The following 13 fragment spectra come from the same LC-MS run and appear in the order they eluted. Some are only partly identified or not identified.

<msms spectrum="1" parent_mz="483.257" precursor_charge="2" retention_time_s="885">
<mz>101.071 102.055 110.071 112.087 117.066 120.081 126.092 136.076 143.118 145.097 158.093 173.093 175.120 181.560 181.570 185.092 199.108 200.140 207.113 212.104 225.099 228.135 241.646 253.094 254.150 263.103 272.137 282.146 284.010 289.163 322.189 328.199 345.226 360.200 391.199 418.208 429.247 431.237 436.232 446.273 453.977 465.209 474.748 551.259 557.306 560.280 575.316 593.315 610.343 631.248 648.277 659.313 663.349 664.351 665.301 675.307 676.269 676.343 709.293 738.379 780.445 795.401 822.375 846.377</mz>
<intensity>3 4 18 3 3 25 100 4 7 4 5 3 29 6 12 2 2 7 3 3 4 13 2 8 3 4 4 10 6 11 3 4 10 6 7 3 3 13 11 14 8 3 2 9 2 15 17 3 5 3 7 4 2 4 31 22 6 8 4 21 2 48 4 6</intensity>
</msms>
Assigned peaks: 175.120 is y1, 345.226 is y2, 446.273 is y3, 575.316 is y4, 738.379 is y5, 795.401 is y6, 228.135 is b2, 391.199 is b3, 158.093 is y1-NH3, 328.199 is y2-NH3, 429.247 is y3-NH3, 557.306 is y4-H2O, 143.118 is a1, 200.140 is a2, 474.748 is precursor-NH3 2+, 102.055 is imm E, 112.087 is imm R-NH3, 126.092 is imm K(ac)-NH3, 136.076 is imm Y
Proposed sequence: K(+42.01)GYETK(+42.01)R, 90%
PTMs: acetylation on K1 and acetylation on K6
Monoisotopic mass: 964.4978 Da
Source protein: Homeostatic regulator of DAG (CRM2, Q12275)
Organism: Saccharomyces cerevisiae
Observed mass: 964.499 Da

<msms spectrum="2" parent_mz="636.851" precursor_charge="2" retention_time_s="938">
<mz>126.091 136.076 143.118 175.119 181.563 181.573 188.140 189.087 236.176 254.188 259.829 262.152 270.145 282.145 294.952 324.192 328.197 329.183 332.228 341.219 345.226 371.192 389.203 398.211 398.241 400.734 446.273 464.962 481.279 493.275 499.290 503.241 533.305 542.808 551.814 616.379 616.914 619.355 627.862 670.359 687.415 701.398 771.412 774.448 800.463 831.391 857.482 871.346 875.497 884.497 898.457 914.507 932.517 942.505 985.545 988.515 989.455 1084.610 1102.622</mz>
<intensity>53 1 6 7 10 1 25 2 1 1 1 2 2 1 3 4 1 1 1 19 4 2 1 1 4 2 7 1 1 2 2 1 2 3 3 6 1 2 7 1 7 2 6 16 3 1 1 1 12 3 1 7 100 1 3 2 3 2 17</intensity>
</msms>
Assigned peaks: 175.119 is y1, 446.273 is y3, 533.305 is y4, 670.359 is y5, 771.412 is y6, 884.497 is y7, 985.545 is y8, 493.275 is y8 2+, 1084.610 is y9, 542.808 is y9 2+, 189.087 is b2, 389.203 is b4, 270.145 is b3-H2O, 371.192 is b4-H2O, 126.091 is imm K(ac)-NH3, 143.118 is imm K(ac)
Proposed sequence: STVTITHSK(+42.01)TR, 90%
PTMs: acetylation on K9
Monoisotopic mass: 1271.6834 Da
Source protein: C-1-tetrahydrofolate synthase, cytoplasmic (ADE3, P07245)
Organism: Saccharomyces cerevisiae
Observed mass: 1271.687 Da
Peptide ends: one end was not made by the enzyme

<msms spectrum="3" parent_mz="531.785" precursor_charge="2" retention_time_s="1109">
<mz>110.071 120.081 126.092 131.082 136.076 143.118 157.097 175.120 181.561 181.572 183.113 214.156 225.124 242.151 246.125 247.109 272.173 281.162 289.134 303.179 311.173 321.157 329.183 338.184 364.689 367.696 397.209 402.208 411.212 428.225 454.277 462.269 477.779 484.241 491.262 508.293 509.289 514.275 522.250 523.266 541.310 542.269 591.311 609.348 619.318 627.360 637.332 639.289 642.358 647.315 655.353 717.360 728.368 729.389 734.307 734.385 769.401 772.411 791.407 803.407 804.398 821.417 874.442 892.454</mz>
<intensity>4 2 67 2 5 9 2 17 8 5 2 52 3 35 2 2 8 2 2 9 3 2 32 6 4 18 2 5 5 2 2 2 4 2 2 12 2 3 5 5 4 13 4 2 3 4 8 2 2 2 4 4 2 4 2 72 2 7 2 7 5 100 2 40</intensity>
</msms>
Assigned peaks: 175.120 is y1, 338.184 is y2, 508.293 is y3, 637.332 is y4, 734.385 is y5, 367.696 is y5 2+, 821.417 is y6, 411.212 is y6 2+, 892.454 is y7, 242.151 is b2, 329.183 is b3, 321.157 is y2-NH3, 491.262 is y3-NH3, 619.318 is y4-H2O, 717.360 is y5-NH3, 803.407 is y6-H2O, 804.398 is y6-NH3, 402.208 is y6-H2O 2+, 874.442 is y7-H2O, 225.124 is b2-NH3, 311.173 is b3-H2O, 143.118 is a1, 214.156 is a2, 523.266 is precursor-NH3 2+, 397.209 is int PEK(+42.01), 484.241 is int SPEK(+42.01), 126.092 is imm K(ac)-NH3, 136.076 is imm Y
Proposed sequence: K(+42.01)ASPEK(+42.01)YR, 90%
PTMs: acetylation on K1 and acetylation on K6
Monoisotopic mass: 1061.5506 Da
Source protein: Chromo domain-containing protein 1 (CHD1, P32657)
Organism: Saccharomyces cerevisiae
Observed mass: 1061.555 Da

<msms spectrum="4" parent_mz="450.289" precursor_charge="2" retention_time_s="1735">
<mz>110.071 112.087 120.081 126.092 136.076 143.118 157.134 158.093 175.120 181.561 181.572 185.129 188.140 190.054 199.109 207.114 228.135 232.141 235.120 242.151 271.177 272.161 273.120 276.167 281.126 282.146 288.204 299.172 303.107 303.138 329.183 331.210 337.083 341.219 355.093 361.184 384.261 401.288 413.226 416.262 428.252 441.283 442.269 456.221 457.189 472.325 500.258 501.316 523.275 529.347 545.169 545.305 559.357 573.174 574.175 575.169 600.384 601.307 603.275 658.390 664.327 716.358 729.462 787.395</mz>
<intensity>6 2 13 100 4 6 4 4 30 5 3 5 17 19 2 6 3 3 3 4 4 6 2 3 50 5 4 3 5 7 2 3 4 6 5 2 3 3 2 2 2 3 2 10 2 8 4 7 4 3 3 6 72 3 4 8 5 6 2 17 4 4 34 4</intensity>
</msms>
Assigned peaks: 175.120 is y1, 288.204 is y2, 401.288 is y3, 472.325 is y4, 559.357 is y5, 729.462 is y6, 341.219 is b2, 428.252 is b3, 158.093 is y1-NH3, 271.177 is y2-NH3, 384.261 is y3-NH3, 143.118 is a1, 441.283 is precursor-H2O 2+, 272.161 is int SAL, 329.183 is int K(+42.01)SA, 442.269 is int K(+42.01)SAL, 112.087 is imm R-NH3, 126.092 is imm K(ac)-NH3
Proposed sequence: K(+42.01)K(+42.01)SALIR, 90%
PTMs: acetylation on K1 and acetylation on K2
Monoisotopic mass: 898.5600 Da
Source protein: Ubiquitin carboxyl-terminal hydrolase 13 (UBP13, P38187)
Organism: Saccharomyces cerevisiae
Observed mass: 898.563 Da

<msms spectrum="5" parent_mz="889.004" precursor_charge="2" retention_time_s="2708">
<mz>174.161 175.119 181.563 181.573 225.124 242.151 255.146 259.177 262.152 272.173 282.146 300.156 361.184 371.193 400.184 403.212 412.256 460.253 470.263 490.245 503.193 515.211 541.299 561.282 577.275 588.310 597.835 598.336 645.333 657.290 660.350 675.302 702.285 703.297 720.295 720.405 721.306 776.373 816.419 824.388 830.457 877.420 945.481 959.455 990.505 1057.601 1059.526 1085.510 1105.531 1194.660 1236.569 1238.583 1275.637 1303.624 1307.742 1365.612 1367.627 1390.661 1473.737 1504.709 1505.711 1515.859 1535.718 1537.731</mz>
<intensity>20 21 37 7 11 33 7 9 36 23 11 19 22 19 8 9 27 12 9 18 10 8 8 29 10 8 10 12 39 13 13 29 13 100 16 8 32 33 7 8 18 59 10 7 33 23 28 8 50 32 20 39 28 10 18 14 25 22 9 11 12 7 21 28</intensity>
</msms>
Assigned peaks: 175.119 is y1, 262.152 is y2, 1057.601 is y8, 1194.660 is y9, 597.835 is y9 2+, 1307.742 is y10, 242.151 is b2, 371.193 is b3, 470.263 is b4, 720.405 is b6, 1515.859 is b12, 225.124 is b2-NH3, 598.336 is y9 2+ M+1
Proposed sequence: LQEVLHK(+42.01)K(+42.01)QIVDSR, 80%; or none of these, 20%
Observed mass: 1775.993 Da

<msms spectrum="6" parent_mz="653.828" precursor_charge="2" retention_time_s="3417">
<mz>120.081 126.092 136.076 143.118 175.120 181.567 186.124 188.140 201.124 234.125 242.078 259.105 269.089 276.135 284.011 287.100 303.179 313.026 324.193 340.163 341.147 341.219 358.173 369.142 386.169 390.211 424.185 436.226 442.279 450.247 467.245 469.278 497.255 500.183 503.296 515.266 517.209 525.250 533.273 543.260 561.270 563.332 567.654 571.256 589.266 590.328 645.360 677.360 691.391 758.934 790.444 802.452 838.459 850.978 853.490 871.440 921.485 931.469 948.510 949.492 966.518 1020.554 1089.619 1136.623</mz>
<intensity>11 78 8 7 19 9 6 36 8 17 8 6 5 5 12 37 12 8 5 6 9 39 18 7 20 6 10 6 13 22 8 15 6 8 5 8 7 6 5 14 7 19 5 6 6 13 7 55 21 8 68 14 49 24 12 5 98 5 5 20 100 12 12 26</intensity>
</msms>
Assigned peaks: 175.120 is y1, 390.211 is y3, 503.296 is y4, 590.328 is y5, 677.360 is y6, 790.444 is y7, 921.485 is y8, 1020.554 is y9, 287.100 is b3, 386.169 is b4, 517.209 is b5, 269.089 is b3-H2O, 369.142 is b4-NH3, 500.183 is b5-NH3, 259.105 is a3, 358.173 is a4
Proposed sequence: N(+0.98)GNVMLSSLTNR, 80%; or NGN(+0.98)VMLSSLTNR, 15%
Source protein: Uncharacterized protein YOL098C (YOL098C, Q12496)
Organism: Saccharomyces cerevisiae
Observed mass: 1305.641 Da

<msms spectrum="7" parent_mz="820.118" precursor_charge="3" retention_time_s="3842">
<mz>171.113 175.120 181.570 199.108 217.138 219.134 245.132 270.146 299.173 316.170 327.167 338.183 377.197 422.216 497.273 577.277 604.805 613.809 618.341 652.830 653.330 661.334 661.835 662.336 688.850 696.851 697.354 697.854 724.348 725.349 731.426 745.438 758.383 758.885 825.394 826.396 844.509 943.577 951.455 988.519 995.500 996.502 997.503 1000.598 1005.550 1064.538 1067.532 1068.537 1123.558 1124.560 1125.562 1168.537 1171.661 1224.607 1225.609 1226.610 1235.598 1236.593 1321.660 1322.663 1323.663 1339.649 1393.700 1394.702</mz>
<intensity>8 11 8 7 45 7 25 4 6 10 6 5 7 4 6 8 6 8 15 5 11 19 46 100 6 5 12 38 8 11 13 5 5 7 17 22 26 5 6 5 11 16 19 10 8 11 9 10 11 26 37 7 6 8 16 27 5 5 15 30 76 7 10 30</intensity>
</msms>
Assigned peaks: 175.120 is y1, 618.341 is y4, 731.426 is y5, 844.509 is y6, 943.577 is y7, 1000.598 is y8, 1171.661 is y10, 422.216 is b4, 745.438 is b7, 988.519 is b9, 758.383 is b14 2+, 758.885 is b14 2+ M+1
Proposed sequence: NIGHPIIQDK(+42.01)EGNGVLIC(+57.02)K(+42.01)LR, 40%; or none of these, 60%
Observed mass: 2457.332 Da

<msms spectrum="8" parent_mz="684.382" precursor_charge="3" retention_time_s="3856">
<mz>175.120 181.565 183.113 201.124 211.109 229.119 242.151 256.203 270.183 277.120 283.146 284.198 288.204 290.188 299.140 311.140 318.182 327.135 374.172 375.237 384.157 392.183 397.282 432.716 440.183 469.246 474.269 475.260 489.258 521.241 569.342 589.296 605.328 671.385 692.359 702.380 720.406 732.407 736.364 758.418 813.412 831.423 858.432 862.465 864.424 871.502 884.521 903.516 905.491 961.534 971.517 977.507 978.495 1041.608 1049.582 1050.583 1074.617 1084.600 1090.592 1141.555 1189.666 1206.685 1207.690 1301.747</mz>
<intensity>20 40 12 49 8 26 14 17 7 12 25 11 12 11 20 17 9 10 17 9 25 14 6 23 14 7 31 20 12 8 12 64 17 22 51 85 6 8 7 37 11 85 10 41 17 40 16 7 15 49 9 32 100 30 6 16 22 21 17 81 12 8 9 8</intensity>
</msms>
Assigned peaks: 175.120 is y1, 288.204 is y2, 375.237 is y3, 605.328 is y5, 692.359 is y6, 862.465 is y7, 961.534 is y8, 1074.617 is y9, 1301.747 is y11, 905.491 is y15 2+, 242.151 is b2, 864.424 is b7, 432.716 is b7 2+, 977.507 is b8, 489.258 is b8 2+, 1090.592 is b9, 1189.666 is b10, 671.385 is b11-H2O 2+
Proposed sequence: AK(+42.01)EEIHNIIVK(+42.01)STESIR, 90%
PTMs: acetylation on K2 and acetylation on K11
Monoisotopic mass: 2050.1059 Da
Source protein: Exocyst complex component SEC8 (SEC8, P32855)
Organism: Saccharomyces cerevisiae
Observed mass: 2050.124 Da

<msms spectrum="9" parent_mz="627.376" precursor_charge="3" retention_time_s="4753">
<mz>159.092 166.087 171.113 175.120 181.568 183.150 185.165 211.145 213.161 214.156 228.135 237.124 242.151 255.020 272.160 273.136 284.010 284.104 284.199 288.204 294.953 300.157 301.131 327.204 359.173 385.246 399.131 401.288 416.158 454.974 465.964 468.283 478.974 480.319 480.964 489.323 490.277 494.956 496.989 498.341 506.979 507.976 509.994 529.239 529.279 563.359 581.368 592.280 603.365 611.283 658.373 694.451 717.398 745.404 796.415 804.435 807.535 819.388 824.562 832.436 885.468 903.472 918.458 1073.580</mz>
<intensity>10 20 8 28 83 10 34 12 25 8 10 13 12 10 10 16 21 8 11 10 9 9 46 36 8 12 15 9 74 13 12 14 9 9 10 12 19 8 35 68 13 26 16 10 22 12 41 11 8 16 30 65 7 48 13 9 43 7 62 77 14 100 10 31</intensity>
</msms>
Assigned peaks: 175.120 is y1, 288.204 is y2, 401.288 is y3, 498.341 is y4, 658.373 is y5, 745.404 is y6, 832.436 is y7, 903.472 is y8, 1073.580 is y9, 211.145 is b2, 581.368 is b5, 694.451 is b6, 807.535 is b7, 489.323 is b8 2+, 885.468 is y8-H2O, 563.359 is b5-H2O, 480.319 is b8-H2O 2+, 603.365 is b11-NH3 2+, 183.150 is a2, 214.156 is int K(+42.01)A-CO, 242.151 is int K(+42.01)A, 272.160 is int TK(+42.01), 284.199 is int K(+42.01)I, 385.246 is int TK(+42.01)I, 468.283 is int PVTK(+42.01)
Proposed sequence: LPVTK(+42.01)IIK(+42.01)ASSC(+57.02)PIIR, 90%
PTMs: acetylation on K5, acetylation on K8 and carbamidomethylation on C12
Monoisotopic mass: 1879.0965 Da
Source protein: DUB-associated factor 1 (DUF1, Q99247)
Organism: Saccharomyces cerevisiae
Observed mass: 1879.106 Da

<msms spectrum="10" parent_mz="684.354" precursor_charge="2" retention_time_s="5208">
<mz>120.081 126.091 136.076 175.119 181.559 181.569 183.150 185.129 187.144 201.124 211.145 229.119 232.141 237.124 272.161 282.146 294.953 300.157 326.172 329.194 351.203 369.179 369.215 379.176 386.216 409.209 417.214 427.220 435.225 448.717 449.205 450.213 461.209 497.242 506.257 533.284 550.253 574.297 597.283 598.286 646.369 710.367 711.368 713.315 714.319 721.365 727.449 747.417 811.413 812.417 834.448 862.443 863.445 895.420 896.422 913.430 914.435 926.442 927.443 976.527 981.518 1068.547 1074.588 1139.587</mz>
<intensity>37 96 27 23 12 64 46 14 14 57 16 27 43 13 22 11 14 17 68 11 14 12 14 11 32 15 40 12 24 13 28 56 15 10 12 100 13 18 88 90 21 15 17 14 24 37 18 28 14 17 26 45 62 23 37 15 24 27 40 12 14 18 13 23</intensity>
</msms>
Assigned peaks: 175.119 is y1, 232.141 is y2, 461.209 is y4, 574.297 is y5, 721.365 is y6, 834.448 is y7, 981.518 is y8, 1068.547 is y9, 1139.587 is y10, 229.119 is b2, 300.157 is b3, 282.146 is b3-H2O, 369.179 is b4-H2O, 201.124 is a2, 272.161 is a3, 120.081 is imm F
Proposed sequence: DIASFLFLNN(+0.98)GR, 98%
PTMs: deamidation on N10
Monoisotopic mass: 1366.6881 Da
Source protein: ARF guanine-nucleotide exchange factor 1 (GEA1, P47102)
Organism: Saccharomyces cerevisiae
Observed mass: 1366.693 Da

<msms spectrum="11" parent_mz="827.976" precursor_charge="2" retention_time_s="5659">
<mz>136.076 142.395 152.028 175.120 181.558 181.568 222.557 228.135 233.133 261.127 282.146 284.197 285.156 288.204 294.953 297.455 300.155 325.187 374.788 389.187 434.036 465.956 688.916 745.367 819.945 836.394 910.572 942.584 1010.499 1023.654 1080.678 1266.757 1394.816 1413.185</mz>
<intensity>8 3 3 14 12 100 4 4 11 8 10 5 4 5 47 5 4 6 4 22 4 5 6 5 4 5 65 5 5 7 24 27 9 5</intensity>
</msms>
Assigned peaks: 175.120 is y1, 288.204 is y2, 910.572 is y7, 1023.654 is y8, 1080.678 is y9, 1266.757 is y10, 1394.816 is y11, 261.127 is b2, 389.187 is b3, 745.367 is b6, 688.916 is y11-H2O 2+, 325.187 is b3-CH4SO, 233.133 is a2, 282.146 is int K(+42.01)E-H2O, 284.197 is int IK(+42.01), 300.155 is int K(+42.01)E
Proposed sequence: M(+15.99)LQWGIPLIK(+42.01)ELR, 99%
PTMs: oxidation on M1 and acetylation on K10
Monoisotopic mass: 1653.9276 Da
Source protein: Fatty acid synthase subunit beta (FAS1, P07149)
Organism: Saccharomyces cerevisiae
Observed mass: 1653.937 Da
Peptide ends: one end was not made by the enzyme

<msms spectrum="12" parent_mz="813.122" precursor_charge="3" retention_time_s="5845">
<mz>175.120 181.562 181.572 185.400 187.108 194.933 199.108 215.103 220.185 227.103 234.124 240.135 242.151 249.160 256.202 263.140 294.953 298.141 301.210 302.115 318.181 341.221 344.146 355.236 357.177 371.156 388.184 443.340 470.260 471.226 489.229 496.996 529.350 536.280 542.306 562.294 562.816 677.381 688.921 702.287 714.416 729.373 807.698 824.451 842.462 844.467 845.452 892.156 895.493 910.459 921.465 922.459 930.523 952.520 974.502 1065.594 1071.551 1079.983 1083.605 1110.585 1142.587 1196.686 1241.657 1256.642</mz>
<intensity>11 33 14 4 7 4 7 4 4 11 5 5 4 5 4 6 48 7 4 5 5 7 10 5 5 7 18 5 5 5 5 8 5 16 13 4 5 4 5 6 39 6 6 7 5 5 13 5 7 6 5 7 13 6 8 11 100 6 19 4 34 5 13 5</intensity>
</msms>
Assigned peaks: 175.120 is y1, 714.416 is y6, 845.452 is y7, 974.502 is y8, 1071.551 is y9, 536.280 is y9 2+, 1142.587 is y10, 1241.657 is y11, 729.373 is b7, 842.462 is b8, 1083.605 is b10, 542.306 is b10 2+, 1196.686 is b11, 824.451 is b8-H2O, 895.493 is b9-H2O, 1065.594 is b10-H2O, 199.108 is int PE-CO, 227.103 is int PE, 242.151 is int AK(+42.01), 298.141 is int APE, 355.236 is int IAK(+42.01), 357.177 is int AK(+42.01)D, 470.260 is int AK(+42.01)DI, 471.226 is int EMPL
Proposed sequence: GTLTAK(+42.01)DIAK(+42.01)LVAPEMPLTEVR, 35%; or none of these, 65%
Observed mass: 2436.344 Da

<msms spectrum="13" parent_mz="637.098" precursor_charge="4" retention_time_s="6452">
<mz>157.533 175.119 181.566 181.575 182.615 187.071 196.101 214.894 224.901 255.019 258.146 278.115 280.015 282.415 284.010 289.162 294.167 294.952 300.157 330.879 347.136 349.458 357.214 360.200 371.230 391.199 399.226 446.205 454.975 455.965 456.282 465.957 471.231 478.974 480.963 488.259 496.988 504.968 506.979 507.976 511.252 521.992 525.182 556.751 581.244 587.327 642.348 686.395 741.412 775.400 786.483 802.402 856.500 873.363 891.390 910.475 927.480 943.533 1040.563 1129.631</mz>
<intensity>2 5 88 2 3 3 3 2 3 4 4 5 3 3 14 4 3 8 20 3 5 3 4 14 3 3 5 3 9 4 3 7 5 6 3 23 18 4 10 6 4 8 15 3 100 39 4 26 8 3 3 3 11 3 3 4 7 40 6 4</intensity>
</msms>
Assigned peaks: 175.119 is y1, 289.162 is y2, 360.200 is y3, 488.259 is y4, 587.327 is y5, 294.167 is y5 2+, 686.395 is y6, 856.500 is y7, 943.533 is y8, 1129.631 is y10, 187.071 is b2, 300.157 is b3, 399.226 is b4, 927.480 is b9, 1040.563 is b10, 471.231 is y4-NH3, 371.230 is a4, 357.214 is int VSK(+42.01), 456.282 is int ATK(+42.01)L
Proposed sequence: ADLVGEATK(+42.01)LVYNSVSK(+42.01)VVQANR, 90%
PTMs: acetylation on K9 and acetylation on K17
Monoisotopic mass: 2544.3548 Da
Source protein: Arginase (CAR1, P00812)
Organism: Saccharomyces cerevisiae
Observed mass: 2544.363 Da

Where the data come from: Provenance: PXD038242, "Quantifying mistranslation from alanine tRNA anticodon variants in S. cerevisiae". Sample species: Saccharomyces cerevisiae. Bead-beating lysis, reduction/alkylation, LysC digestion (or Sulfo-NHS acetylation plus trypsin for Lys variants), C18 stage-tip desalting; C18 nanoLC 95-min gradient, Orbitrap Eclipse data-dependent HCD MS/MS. Experimental condition: material: cells; medium: medium lacking leucine and uracil. enzyme=trypsin. Instrument used: Orbitrap Eclipse. Fragmentation used: HCD.